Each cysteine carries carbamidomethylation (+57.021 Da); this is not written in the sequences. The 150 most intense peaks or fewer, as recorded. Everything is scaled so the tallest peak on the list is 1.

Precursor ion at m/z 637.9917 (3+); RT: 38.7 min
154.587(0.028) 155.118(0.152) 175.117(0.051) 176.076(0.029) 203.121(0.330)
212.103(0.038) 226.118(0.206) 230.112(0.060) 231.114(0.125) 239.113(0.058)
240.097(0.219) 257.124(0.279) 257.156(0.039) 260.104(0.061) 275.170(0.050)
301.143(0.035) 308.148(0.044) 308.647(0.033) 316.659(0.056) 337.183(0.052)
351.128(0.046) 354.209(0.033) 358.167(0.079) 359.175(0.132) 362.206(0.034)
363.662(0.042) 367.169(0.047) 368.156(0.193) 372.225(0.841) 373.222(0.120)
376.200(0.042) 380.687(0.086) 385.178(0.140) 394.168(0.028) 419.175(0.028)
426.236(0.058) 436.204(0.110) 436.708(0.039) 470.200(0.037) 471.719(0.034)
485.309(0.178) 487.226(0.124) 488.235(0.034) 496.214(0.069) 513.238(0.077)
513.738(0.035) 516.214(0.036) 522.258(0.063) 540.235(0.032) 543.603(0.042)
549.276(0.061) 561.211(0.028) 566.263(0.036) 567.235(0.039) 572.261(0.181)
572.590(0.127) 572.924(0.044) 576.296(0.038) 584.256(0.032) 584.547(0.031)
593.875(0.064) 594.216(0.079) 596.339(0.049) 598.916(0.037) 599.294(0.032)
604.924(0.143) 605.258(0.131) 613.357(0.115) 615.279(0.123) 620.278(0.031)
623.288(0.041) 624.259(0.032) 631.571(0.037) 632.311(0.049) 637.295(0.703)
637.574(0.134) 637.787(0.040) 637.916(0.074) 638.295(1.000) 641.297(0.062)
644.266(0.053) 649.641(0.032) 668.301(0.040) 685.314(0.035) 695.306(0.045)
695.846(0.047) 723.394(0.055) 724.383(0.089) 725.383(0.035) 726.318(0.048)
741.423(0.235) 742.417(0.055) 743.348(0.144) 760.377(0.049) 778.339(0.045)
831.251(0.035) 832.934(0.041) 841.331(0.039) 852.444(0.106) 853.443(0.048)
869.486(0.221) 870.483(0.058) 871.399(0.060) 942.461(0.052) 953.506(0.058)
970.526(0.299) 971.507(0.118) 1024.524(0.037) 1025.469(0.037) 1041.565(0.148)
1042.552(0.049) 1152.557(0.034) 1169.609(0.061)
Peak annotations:
275.170,y(2)
372.225,y(3)
485.309,y(4)
613.357,y(5)
741.423,y(6)
869.486,y(7)
970.526,y(8)
1041.565,y(9)
1169.609,y(10)
231.114,b(2)
359.175,b(3)
487.226,b(4)
615.279,b(5)
743.348,b(6)
871.399,b(7)
942.461,b(8)
354.209,y(3)-H2O
596.339,y(5)-NH3
724.383,y(6)-NH3
852.444,y(7)-NH3
953.506,y(8)-NH3
1024.524,y(9)-NH3
832.934,y(14)-NH3²⁺
470.200,b(4)-NH3
726.318,b(6)-NH3
1025.469,b(9)-H2O
203.121,a(2)
632.311,p-NH3³⁺
212.103,int. TQ-H2O
226.118,int. PQ
230.112,int. TQ
257.124,int. QQ
260.104,int. MQ
385.178,int. QQQ
513.238,int. QQQQ
725.383,y(6)-NH3 M+1
853.443,y(7)-NH3 M+1
870.483,y(7) M+1
What it could be: {"VMQQQQQATQQQLPQK": "99%"}
Elemental formula: C79H134N26O27S
Share of listed intensity explained: 44%
Bonds covered: 13 of 15
From protein: Splicing factor 3A subunit 1 (Sf3a1, G3I142)
Location: 116-131
Residues whose order the peaks leave open: V1-M2, Q15-K16

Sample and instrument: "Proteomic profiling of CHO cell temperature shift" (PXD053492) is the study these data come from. Species of origin: Cricetulus griseus. The sample: strain: CHO-K1 (monoclonal antibody producing); material: cells; medium: SFM-II; treatment: temperature shift to 31 °C. Proteolytic enzyme: trypsin. Precursors were fragmented using HCD; instrument: Orbitrap Eclipse.